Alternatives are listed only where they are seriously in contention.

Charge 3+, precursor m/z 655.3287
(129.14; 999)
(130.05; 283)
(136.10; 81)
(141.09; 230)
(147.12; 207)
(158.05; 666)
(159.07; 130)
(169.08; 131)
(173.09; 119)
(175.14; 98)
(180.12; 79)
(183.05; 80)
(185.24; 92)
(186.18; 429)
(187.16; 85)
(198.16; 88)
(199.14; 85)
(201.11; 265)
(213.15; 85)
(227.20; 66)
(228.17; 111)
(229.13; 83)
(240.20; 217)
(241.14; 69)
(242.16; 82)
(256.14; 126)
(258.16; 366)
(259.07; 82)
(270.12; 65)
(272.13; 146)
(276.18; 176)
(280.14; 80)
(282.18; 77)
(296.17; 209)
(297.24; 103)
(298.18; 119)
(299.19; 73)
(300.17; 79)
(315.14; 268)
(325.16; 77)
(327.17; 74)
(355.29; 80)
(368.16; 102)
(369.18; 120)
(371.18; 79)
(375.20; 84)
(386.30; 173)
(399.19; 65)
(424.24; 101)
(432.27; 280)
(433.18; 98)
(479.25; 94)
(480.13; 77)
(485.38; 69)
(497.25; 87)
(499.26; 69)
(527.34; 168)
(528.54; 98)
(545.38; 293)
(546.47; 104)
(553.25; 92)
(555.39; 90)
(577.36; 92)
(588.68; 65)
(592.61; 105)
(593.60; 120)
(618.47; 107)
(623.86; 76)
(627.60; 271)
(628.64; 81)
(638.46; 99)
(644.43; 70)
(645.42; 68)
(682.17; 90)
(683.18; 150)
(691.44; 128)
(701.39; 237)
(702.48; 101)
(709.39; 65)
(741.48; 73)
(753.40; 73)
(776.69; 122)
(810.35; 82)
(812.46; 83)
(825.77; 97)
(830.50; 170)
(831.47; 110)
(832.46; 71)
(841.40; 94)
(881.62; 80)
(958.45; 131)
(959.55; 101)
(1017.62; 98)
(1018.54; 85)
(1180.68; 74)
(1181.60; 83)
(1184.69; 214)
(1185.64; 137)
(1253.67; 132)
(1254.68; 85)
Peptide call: NAEAVKS(ph)PEKEGVLGVEK
P(correct): 99%
Mods: phosphorylation on S7
Explained intensity: 48%
Taxon: Mus musculus
Annotated peaks: 129.14 (y1-H2O) | 147.12 (y1) | 158.05 (a2) | 169.08 (b2-NH3) | 186.18 (b2) | 258.16 (y2-H2O) | 276.18 (y2) | 298.18 (b3-NH3) | 315.14 (b3) | 368.16 (b4-H2O) | 369.18 (b4-NH3) | 375.20 (y3) | 386.30 (b4) | 432.27 (y4) | 433.18 (y4 isotope) | 485.38 (b5) | 527.34 (y5-H2O or y14+++) | 545.38 (y5) | 546.47 (y5 isotope) | 644.43 (y6) | 691.44 (y13-H3PO4++) | 701.39 (y7 or b13-H2O++) | 776.69 (y15-H3PO4++) | 812.46 (y8-H2O) | 825.77 (y15++) | 830.50 (y8) | 831.47 (y8 isotope) | 1184.69 (y11) | 1185.64 (y11 isotope) | 1253.67 (y12-H3PO4) | 1254.68 (y12-H3PO4 isotope)

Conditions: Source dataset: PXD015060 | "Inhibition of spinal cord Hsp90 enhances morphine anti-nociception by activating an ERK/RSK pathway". Sample organism: Mus musculus. Recorded for this sample: material: spinal cord lysate; extract: SDS-PAGE gel slice, in-gel trypsin digest. MS/MS acquired on Orbitrap Fusion Lumos. Low-resolution MS/MS; allow 0.5 m/z on fragment masses.